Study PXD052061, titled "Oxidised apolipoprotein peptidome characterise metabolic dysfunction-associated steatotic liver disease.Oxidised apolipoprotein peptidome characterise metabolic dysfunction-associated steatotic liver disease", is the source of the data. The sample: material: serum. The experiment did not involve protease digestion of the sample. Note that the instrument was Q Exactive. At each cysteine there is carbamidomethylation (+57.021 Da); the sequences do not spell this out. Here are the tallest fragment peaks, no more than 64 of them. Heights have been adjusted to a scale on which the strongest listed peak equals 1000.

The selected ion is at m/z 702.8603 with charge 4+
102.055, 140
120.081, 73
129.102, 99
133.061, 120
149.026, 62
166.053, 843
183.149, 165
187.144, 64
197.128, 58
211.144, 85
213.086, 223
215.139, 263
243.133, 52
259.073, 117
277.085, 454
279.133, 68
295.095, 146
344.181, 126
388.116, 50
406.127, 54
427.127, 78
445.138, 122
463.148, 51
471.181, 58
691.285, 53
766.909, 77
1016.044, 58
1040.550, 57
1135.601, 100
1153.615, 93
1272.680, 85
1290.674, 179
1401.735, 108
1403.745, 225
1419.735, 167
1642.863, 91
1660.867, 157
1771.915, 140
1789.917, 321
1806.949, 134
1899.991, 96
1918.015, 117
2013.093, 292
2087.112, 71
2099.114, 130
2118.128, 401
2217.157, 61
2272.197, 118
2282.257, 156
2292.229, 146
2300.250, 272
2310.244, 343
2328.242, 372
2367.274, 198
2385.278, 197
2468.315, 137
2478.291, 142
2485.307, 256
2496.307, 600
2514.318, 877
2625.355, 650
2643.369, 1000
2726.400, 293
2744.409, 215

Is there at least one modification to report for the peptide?
Yes. Modification(s): oxidation on M24.

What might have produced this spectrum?
#1 ELQEGARQKLHELQEKLSPLGEEM(+15.99): 0.99

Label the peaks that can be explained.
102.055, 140 [a(1)]
120.081, 73 [unknown]
129.102, 99 [unknown]
133.061, 120 [unknown]
149.026, 62 [unknown]
166.053, 843 [y(1)]
183.149, 165 [internal-PL-CO]
187.144, 64 [unknown]
197.128, 58 [unknown]
211.144, 85 [internal-PL]
213.086, 223 [unknown]
215.139, 263 [a(2)]
243.133, 52 [b(2)]
259.073, 117 [unknown]
277.085, 454 [y(2)-H2O]
279.133, 68 [unknown]
295.095, 146 [y(2)]
344.181, 126 [unknown]
388.116, 50 [unknown]
406.127, 54 [y(3)-H2O]
427.127, 78 [unknown]
445.138, 122 [unknown]
463.148, 51 [y(4)-H2O]
471.181, 58 [unknown]
691.285, 53 [y(6)]
766.909, 77 [b(13)^2+]
1016.044, 58 [b(17)^2+]
1040.550, 57 [b(9)]
1135.601, 100 [b(10)-H2O]
1153.615, 93 [b(10)]
1272.680, 85 [b(11)-H2O]
1290.674, 179 [b(11)]
1401.735, 108 [b(12)-H2O]
1403.745, 225 [unknown]
1419.735, 167 [b(12)]
1642.863, 91 [b(14)-H2O]
1660.867, 157 [b(14)]
1771.915, 140 [b(15)-H2O]
1789.917, 321 [b(15)]
1806.949, 134 [unknown]
1899.991, 96 [b(16)-H2O]
1918.015, 117 [b(16)]
2013.093, 292 [b(17)-H2O]
2087.112, 71 [unknown]
2099.114, 130 [unknown]
2118.128, 401 [b(18)]
2217.157, 61 [unknown]
2272.197, 118 [unknown]
2282.257, 156 [unknown]
2292.229, 146 [unknown]
2300.250, 272 [a(20)]
2310.244, 343 [b(20)-H2O]
2328.242, 372 [b(20)]
2367.274, 198 [b(21)-H2O]
2385.278, 197 [b(21)]
2468.315, 137 [unknown]
2478.291, 142 [unknown]
2485.307, 256 [unknown]
2496.307, 600 [b(22)-H2O]
2514.318, 877 [b(22)]
2625.355, 650 [b(23)-H2O]
2643.369, 1000 [b(23)]
2726.400, 293 [unknown]
2744.409, 215 [unknown]